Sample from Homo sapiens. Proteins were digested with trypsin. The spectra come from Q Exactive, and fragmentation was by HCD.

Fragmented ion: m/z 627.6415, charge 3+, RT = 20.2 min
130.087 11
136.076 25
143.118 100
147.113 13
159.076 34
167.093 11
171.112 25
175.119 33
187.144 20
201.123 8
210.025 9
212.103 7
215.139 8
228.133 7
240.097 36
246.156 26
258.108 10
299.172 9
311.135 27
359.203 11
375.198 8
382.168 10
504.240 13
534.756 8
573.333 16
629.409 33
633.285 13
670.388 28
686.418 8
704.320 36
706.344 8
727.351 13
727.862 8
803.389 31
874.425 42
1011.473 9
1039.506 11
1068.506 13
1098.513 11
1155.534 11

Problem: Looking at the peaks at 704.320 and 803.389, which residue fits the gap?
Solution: Here the gap is 99.069, a match for valine (V) with its residue mass of 99.068.

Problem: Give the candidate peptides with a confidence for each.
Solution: GIEQAVQSH[Carbamidomethyl]AVAEEEAR
Confidence: probable

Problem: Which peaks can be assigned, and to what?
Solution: 175.119 [y1+]; 246.156 [y2+]; 375.198 [y3+]; 504.240 [y4+]; 633.285 [y5+]; 704.320 [y6+]; 803.389 [y7+]; 874.425 [y8+]; 1068.506 [y9+]; 534.756 [y9++]; 1155.534 [y10+]; 727.351 [y13++]; 171.112 [b2+]; 143.118 [a2+]; 228.133 [internal VQ]; 240.097 [internal EQ-H2O]; 258.108 [internal EQ]; 299.172 [internal QAV]

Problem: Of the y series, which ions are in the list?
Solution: y1, y2, y3, y4, y5, y6, y7, y8, y9, y10 and y13.